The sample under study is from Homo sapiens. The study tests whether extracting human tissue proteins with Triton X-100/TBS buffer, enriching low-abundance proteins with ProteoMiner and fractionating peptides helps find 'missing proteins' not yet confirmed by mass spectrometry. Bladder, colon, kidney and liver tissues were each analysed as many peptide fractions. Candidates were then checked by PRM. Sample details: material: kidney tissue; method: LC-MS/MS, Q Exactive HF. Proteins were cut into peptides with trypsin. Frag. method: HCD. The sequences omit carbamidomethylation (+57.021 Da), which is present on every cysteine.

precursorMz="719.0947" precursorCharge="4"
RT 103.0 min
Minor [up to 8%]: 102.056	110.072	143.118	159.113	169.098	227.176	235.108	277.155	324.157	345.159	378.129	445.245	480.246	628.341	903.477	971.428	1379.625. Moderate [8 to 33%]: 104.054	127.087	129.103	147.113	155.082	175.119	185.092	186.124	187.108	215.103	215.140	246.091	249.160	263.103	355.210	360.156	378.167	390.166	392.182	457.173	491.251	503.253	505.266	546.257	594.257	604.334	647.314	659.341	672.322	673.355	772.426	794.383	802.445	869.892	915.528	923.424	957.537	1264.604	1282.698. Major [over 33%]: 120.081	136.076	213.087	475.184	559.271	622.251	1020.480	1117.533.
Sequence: VDYILSVMNVPDFDFPPEFYEHAK isolated at M+1 0.90
Share of listed intensity explained: 75% | Species: Homo sapiens | Neutral mass: 2872.350 Da (M+1 peak)
Ions assigned: 102.056 (imm(E)) | 104.054 (imm(M)) | 110.072 (imm(H)) | 120.081 (imm(F)) | 129.103 (y1-H2O) | 136.076 (imm(Y)) | 147.113 (y1) | 185.092 (internal PD-CO) | 187.108 (a2) | 213.087 (internal PD) | 215.103 (b2) | 227.176 (internal IL) | 235.108 (internal DF-CO) | 246.091 (internal MN) | 249.160 (internal YI-CO) | 263.103 (internal DF) | 277.155 (internal YI) | 324.157 (y5^2) | 345.159 (internal VMN) | 355.210 (y3) | 360.156 (b3-H2O) | 378.129 (internal DFD) | 378.167 (b3) | 392.182 (internal DYI) | 475.184 (internal PDFD) | 491.251 (b4) | 505.266 (internal DYIL) | 559.271 (y9^2) | 604.334 (b5) | 622.251 (internal PDFDF) | 647.314 (y5) | 673.355 (b6-H2O) | 772.426 (b7-H2O) | 794.383 (y6) | 869.892 (y14^2) | 923.424 (y7) | 1020.480 (y8) | 1117.533 (y9) | 1264.604 (y10) | 1379.625 (y11)